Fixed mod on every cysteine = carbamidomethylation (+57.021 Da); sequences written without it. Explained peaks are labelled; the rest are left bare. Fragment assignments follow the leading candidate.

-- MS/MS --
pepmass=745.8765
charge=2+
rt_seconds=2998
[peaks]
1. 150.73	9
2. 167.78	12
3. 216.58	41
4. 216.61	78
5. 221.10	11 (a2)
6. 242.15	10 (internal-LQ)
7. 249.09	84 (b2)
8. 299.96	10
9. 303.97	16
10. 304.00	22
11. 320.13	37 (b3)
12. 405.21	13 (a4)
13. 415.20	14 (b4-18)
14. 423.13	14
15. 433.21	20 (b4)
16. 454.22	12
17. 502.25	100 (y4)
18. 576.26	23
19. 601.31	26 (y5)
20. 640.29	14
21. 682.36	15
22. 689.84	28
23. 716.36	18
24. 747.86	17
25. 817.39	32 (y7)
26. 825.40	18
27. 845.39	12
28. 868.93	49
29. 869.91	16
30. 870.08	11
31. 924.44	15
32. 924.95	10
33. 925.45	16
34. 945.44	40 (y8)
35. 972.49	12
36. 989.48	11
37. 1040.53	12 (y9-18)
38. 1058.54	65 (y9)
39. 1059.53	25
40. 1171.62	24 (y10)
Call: M[Oxidation]TAILQTDVPEEK
Certainty: 0.99
Monoisotopic mass: 1489.7334 Da
Explained intensity: 48%
Backbone bonds with an ion: 7 of 12
Source protein: Ankyrin 3 (ANK3, A0AAA9RXF1)
Observed mass: 1489.738 Da
Stretches of unproven order: M1-T2, T7-D8, P10-K13

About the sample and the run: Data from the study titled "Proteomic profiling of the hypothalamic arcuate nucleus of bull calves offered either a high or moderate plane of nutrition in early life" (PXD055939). Source species: Bos taurus. Tissue homogenised with beads, protein extracted and digested with the PreOmics iST kit; peptides in 3% acetonitrile/0.1% formic acid analysed by label-free nanoLC-MS/MS on an M-Class UPLC coupled to a Q Exactive HF-X; MaxQuant/Andromeda search. Sample conditions: material: hypothalamic arcuate nucleus. Peptides were produced with trypsin as the protease. Peptide fragmentation: HCD.